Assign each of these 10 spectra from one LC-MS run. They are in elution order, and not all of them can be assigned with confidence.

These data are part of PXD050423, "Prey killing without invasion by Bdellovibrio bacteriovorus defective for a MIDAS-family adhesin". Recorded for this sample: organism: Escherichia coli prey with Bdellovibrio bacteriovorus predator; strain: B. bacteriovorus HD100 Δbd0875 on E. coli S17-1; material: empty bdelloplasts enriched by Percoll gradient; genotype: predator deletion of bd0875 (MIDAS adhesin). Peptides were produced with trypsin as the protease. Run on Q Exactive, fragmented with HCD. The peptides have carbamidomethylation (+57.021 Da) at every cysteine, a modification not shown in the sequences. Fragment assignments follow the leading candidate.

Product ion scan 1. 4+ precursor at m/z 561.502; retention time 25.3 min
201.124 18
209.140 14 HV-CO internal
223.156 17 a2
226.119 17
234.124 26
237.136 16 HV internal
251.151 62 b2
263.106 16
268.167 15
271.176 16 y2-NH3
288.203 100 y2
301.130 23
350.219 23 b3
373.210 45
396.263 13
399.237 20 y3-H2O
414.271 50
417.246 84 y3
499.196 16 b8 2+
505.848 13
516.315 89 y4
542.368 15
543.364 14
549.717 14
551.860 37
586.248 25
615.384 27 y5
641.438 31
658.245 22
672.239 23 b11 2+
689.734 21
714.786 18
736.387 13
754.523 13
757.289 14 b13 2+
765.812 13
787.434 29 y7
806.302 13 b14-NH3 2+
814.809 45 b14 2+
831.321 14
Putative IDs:
1. LHVHDENNECGIGDVVEIR + a calcium ion in place of two protons (+37.947 Da) (site open): probable
Observed mass: 2241.979 Da

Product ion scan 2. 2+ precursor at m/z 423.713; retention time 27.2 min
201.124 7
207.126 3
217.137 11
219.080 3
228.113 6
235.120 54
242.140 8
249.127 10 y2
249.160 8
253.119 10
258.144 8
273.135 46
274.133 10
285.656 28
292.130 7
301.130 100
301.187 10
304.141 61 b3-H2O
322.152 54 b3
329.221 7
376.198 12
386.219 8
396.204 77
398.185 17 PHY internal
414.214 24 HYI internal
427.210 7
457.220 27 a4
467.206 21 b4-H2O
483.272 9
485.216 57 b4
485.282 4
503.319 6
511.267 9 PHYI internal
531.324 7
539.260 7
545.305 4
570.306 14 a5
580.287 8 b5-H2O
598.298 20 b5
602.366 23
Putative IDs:
1. SPHYIVM: likely
Observed mass: 845.411 Da

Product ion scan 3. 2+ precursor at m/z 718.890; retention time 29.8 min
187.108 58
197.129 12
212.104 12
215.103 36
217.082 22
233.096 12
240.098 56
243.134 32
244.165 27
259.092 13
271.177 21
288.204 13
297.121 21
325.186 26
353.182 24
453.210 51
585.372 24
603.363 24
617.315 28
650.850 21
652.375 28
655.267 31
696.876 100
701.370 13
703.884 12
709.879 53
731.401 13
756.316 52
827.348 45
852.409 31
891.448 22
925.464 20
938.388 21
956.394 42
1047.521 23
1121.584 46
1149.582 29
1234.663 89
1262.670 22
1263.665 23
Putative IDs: not identified
Observed mass: 1435.765 Da

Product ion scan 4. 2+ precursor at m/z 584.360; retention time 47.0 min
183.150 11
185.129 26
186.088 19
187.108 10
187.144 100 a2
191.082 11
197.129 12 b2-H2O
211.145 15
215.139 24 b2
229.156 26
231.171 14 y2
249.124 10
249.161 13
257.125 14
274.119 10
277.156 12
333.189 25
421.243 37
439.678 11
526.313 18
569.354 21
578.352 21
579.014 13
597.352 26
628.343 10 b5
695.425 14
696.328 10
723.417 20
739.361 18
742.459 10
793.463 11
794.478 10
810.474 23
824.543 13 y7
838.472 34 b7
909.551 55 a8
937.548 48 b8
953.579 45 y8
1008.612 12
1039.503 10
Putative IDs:
1. TIEQRPLVVL: confident
Modifications: none
Chemical formula: C53H94N14O15
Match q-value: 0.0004
Observed mass: 1166.705 Da
Termini: one end was not made by the enzyme
Residues the ladder does not order: T1-I2, Q4-R5, P6-L7, V9-L10

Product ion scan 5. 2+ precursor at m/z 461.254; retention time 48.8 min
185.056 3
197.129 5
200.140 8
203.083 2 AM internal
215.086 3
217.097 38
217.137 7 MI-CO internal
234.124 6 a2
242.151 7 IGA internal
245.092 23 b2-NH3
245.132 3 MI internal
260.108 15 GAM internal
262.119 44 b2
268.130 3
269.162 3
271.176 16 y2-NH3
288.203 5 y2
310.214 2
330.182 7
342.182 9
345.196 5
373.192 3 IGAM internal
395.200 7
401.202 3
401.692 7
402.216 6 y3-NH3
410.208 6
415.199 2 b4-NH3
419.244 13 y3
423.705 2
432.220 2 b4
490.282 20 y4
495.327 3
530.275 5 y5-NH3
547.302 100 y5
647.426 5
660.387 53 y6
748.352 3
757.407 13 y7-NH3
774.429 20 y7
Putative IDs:
1. FNIGAMIR: confident
Modifications: none
Chemical formula: C41H68N12O10S
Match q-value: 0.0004
Observed mass: 920.493 Da
Termini: one end was not made by the enzyme
Residues the ladder does not order: I7-R8

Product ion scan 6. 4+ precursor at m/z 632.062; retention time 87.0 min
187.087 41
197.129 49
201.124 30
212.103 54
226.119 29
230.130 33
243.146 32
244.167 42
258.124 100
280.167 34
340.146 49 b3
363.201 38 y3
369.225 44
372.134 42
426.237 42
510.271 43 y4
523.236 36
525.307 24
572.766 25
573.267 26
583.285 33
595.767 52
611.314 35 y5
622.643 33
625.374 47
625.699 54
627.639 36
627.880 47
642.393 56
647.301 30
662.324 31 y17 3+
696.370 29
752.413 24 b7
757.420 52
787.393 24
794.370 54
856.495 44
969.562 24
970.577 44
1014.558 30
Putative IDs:
1. AMHISLVLYAEHEFNASTFTSR at M+1: likely
2. AMHISLVLYAEHEFN(deam)ASTFTSR: unlikely
The extra dalton could be deamidation or an isotope peak.
Observed mass: 2524.219 Da (M+1 peak)

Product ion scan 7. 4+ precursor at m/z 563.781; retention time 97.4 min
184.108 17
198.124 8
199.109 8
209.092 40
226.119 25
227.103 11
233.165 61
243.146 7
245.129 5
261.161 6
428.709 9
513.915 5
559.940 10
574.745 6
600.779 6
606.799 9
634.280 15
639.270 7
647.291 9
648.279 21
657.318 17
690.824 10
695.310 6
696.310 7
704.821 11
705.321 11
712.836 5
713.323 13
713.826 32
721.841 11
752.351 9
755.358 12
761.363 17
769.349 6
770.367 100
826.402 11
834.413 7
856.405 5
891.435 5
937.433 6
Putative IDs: no peptide assigned
Observed mass: 2251.095 Da

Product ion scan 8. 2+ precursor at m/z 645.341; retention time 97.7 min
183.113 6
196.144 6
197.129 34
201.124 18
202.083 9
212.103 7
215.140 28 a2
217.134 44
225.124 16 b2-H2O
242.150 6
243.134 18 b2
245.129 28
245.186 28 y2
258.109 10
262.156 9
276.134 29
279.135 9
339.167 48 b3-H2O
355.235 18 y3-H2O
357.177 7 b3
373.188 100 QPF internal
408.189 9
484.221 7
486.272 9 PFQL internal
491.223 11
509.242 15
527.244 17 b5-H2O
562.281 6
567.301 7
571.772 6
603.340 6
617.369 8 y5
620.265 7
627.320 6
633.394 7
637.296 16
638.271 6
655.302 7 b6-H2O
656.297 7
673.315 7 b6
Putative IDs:
1. ELNSTQPFQLL: likely
Observed mass: 1288.667 Da

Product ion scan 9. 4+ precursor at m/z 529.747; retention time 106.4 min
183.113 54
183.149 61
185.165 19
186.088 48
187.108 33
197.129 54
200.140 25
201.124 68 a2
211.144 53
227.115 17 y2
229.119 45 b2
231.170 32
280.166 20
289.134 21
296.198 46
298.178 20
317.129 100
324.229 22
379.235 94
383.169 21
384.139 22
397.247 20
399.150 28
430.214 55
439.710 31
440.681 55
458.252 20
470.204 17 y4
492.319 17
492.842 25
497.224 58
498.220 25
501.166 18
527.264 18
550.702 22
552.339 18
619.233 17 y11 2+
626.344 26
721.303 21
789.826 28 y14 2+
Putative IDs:
1. LDVPLLVEVGSGENWDQAH and a calcium ion in place of two protons (+37.947 Da), position not fixed by the fragments: possible
Observed mass: 2114.959 Da

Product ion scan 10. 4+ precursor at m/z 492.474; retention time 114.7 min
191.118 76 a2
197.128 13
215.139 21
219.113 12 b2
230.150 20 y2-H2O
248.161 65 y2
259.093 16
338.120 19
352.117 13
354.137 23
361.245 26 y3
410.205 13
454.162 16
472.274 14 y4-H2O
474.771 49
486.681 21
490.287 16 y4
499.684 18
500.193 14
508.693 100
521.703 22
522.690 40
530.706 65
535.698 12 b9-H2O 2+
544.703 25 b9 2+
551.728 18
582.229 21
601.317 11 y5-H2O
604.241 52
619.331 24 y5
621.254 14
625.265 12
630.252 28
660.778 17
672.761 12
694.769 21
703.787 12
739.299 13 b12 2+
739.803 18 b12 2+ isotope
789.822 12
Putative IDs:
1. AFTSEEFTHFLEELTK, carrying a calcium ion in place of two protons (+37.947 Da) at an undetermined site: possible
Observed mass: 1965.867 Da